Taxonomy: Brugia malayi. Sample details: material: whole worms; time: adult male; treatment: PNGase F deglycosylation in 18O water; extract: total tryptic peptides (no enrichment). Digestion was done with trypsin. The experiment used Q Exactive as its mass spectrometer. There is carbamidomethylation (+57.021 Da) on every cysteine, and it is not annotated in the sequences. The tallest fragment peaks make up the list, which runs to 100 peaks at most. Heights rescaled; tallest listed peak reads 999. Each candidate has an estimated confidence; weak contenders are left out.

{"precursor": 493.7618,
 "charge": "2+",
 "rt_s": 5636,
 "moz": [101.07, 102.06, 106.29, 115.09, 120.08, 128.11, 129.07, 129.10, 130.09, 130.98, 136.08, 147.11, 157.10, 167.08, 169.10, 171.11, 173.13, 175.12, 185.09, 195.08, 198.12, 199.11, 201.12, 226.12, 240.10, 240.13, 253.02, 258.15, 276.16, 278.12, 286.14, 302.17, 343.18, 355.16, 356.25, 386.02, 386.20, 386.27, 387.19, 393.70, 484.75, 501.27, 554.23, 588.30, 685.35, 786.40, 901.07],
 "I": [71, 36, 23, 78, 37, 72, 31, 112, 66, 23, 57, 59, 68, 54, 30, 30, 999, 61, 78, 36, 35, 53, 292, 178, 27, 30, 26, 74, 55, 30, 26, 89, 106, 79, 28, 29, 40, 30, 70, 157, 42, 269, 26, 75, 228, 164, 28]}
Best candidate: SITPSPQEK
Certainty: 0.99
Chemical formula: C42H71N11O16 | Bonds covered: 6 of 8 | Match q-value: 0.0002 | Measured neutral mass: 985.509 Da | Order taken from the database: S1-I2, P6-Q7
Peak identities: 147.11 [y(1)+]; 276.16 [y(2)+]; 501.27 [y(4)+]; 588.30 [y(5)+]; 685.35 [y(6)+]; 343.18 [y(6)++]; 786.40 [y(7)+]; 393.70 [y(7)++]; 201.12 [b(2)+]; 302.17 [b(3)+]; 129.10 [y(1)-H2O+]; 130.09 [y(1)-NH3+]; 258.15 [y(2)-H2O+]; 386.20 [y(3)-H2O+]; 387.19 [y(3)-NH3+]; 286.14 [y(5)-NH3++]; 173.13 [a(2)+]; 484.75 [p-H2O++]; 157.10 [int(PS-CO)]; 167.08 [int(PS-H2O)]; 171.11 [int(TP-CO)]; 185.09 [int(PS)]; 198.12 [int(PQ-CO)]; 199.11 [int(TP)]; 226.12 [int(PQ)]; 355.16 [int(PQE)]; 101.07 [Q immonium]; 102.06 [E immonium]